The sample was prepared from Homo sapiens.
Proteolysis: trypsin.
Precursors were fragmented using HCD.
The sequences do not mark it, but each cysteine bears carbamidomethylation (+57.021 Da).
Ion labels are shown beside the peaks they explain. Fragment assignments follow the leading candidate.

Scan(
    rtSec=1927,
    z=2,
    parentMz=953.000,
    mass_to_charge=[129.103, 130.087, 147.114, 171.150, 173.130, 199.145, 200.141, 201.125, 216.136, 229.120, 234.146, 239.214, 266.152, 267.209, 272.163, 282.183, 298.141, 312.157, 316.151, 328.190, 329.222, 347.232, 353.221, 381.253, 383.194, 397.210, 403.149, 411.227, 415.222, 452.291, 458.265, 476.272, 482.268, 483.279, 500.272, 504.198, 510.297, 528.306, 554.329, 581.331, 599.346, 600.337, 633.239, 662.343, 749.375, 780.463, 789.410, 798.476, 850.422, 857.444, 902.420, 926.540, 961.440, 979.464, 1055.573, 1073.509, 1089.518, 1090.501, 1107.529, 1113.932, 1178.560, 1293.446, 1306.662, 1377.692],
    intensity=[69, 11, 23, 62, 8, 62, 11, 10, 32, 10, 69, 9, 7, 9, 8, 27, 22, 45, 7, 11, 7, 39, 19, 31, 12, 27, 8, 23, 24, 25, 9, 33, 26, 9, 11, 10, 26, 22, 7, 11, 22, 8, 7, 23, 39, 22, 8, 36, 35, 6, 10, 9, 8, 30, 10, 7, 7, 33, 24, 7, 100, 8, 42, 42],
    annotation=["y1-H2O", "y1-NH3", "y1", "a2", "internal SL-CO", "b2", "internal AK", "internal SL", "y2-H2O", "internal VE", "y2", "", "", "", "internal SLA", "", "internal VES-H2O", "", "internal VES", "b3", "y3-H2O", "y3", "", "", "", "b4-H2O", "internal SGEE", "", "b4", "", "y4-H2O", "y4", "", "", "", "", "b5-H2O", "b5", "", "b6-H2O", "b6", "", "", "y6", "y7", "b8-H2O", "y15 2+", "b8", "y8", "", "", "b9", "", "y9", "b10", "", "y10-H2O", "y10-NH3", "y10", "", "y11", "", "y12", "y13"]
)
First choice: VVESLAKAQETSGEEISK, secure, 99%
Calculated mass: 1903.9739 Da
Matched intensity: 77%
Cleavages seen: 15 of 17
Protein match: Insulin-like growth factor-binding protein 1 (IGFBP1, P08833)
Position in protein: 183-200
Organism: Homo sapiens
Precursor neutral mass: 1903.985 Da